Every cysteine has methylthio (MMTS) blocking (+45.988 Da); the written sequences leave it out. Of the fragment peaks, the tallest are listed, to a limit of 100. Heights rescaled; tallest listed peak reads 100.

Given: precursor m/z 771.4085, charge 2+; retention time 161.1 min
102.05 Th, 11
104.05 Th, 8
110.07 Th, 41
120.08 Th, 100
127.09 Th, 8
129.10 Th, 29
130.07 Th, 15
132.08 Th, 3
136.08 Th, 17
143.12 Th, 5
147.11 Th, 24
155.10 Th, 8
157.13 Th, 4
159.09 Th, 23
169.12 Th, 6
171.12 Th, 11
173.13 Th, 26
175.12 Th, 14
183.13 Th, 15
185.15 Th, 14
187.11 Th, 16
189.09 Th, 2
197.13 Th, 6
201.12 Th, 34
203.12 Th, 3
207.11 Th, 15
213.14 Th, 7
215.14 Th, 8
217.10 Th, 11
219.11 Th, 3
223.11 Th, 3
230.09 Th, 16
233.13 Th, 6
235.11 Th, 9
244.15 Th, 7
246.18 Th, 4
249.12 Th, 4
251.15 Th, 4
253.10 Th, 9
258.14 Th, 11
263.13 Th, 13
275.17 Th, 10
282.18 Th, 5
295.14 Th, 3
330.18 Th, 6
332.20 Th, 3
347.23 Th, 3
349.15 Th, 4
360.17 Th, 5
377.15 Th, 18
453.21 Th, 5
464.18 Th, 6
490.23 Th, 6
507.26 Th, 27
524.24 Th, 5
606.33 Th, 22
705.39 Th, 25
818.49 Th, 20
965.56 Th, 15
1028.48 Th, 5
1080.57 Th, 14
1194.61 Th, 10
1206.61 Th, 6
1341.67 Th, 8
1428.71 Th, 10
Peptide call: ISFNDFLVVMTQK [very high]
Modified residues: none
Chemical formula: C71H112N16O20S
Calculated mass: 1540.7960 Da
Precursor mass error: +4.2 ppm
Bond coverage: 11 of 12
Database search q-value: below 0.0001
Assigned peaks:
imm(M) 104.05
imm(F) 120.08
y_1 147.11
a_2 173.13
b_2 201.12
internal SF-CO 207.11
internal SF 235.11
y_2-NH3 258.14
y_2 275.17
b_3-H2O 330.18
internal SFN 349.15
internal SFND 464.18
y_4-NH3 490.23
y_4 507.26
y_5 606.33
y_6 705.39
y_7 818.49
y_8 965.56
y_9 1080.57
y_10 1194.61
y_11 1341.67
y_12 1428.71

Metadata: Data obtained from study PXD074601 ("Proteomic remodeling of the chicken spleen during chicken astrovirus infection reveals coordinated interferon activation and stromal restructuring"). Sample species: Gallus gallus. Conditions of this sample: strain: specific-pathogen-free White Leghorn; material: spleen; time: 4 days post-infection. The proteins had been digested by trypsin. The mass spectrometer used for acquisition was Q Exactive.